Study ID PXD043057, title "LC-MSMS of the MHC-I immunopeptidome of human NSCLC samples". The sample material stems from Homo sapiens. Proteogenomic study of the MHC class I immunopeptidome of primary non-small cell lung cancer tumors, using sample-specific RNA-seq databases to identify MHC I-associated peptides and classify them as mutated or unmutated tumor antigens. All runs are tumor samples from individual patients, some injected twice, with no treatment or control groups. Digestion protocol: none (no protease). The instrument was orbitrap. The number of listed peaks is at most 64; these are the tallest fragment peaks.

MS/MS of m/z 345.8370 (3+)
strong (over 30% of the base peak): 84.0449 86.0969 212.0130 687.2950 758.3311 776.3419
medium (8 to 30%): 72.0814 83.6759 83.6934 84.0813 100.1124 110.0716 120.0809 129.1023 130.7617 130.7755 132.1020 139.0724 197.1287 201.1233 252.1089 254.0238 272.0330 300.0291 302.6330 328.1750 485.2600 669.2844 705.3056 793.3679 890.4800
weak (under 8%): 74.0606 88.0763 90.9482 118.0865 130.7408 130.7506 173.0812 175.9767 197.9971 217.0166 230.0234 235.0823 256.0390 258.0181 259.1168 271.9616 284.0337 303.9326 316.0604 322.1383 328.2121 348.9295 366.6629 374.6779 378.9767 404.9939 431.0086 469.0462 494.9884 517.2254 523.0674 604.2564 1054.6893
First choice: NHQHSTAQL [0.99]
Modified residues: none
Chemical formula: C42H66N16O15
Monoisotopic mass: 1034.4894 Da
Precursor error: -0.2 ppm
Matched intensity: 44%
Bonds covered: 6 of 8
Organism: Homo sapiens
Precursor neutral mass: 1034.489 Da
Stretches of unproven order: N1-H2, Q3-H4
Ions assigned:
ion	m/z
T immonium	74.0606
Q-NH3 immonium	84.0449
L/I immonium	86.0969
H immonium	110.0716
y1	132.1020
b2-NH3	235.0823
b2	252.1089
b4²⁺	259.1168
b5²⁺	302.6330
b4	517.2254
b5	604.2564
b6-H2O	687.2950
b6	705.3056
b7-H2O	758.3311
b7	776.3419